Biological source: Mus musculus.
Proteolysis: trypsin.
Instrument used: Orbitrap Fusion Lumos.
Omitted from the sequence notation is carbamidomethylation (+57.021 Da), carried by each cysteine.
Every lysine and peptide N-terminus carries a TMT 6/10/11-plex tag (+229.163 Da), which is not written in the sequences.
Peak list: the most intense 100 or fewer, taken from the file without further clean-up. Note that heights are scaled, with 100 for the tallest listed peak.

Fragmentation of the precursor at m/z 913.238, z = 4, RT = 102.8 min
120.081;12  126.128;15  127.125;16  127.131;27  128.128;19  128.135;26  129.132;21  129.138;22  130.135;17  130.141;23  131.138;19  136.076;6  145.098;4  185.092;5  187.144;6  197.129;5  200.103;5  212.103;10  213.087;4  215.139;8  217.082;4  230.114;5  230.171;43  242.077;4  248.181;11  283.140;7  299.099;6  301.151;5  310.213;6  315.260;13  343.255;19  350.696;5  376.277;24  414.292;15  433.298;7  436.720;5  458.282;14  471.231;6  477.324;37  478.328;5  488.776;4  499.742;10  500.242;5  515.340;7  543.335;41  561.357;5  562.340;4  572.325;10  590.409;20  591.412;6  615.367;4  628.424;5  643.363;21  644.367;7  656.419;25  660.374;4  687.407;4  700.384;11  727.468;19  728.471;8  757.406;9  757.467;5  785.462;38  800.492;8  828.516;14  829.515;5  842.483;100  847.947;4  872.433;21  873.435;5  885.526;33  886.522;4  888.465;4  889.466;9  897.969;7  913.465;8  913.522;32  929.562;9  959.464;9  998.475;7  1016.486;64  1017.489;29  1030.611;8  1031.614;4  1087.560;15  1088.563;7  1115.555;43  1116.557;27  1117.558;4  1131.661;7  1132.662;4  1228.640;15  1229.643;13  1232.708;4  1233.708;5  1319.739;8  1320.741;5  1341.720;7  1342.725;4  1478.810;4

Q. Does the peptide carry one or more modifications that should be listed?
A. The answer is no.

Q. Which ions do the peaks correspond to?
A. {"126.13": "reporter", "127.13": "reporter", "127.13": "reporter", "128.13": "reporter", "128.14": "reporter", "129.13": "reporter", "129.14": "reporter", "130.14": "reporter", "130.14": "reporter", "131.14": "reporter", "187.14": "int(LT-28)", "197.13": "int(LT-18)", "200.10": "int(AQ)", "212.10": "int(QT-18)", "215.14": "int(LT)", "217.08": "int(SE)", "230.11": "int(QT)", "230.17": "tag ion", "283.14": "int(TAQ-18)", "301.15": "int(TAQ)", "315.26": "a1", "343.26": "b1", "376.28": "y1", "458.28": "b2", "477.32": "y2", "478.33": "y2 M+1", "572.33": "b4", "590.41": "y3", "591.41": "y3 M+1", "615.37": "a5", "643.36": "b5", "644.37": "b5 M+1", "660.37": "y10^2", "700.38": "b6", "727.47": "y4", "728.47": "y4 M+1", "757.41": "b7", "828.52": "y5", "829.52": "y5 M+1", "872.43": "b8", "873.44": "b8 M+1", "897.97": "y15^2", "929.56": "y6", "959.46": "b9", "998.48": "b10-18", "1016.49": "b10", "1017.49": "b10 M+1", "1030.61": "y7", "1031.61": "y7 M+1", "1087.56": "a11", "1088.56": "a11 M+1", "1115.56": "b11", "1116.56": "b11 M+1", "1117.56": "b11 M+2", "1131.66": "y8", "1132.66": "y8 M+1", "1228.64": "b12", "1229.64": "b12 M+1", "1232.71": "y9", "1233.71": "y9 M+1", "1319.74": "y10", "1320.74": "y10 M+1", "1341.72": "b13", "1342.73": "b13 M+1"}

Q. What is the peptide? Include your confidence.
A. IDGGAGGDSGVLLTAQTITSESASTTTTTHITK 99%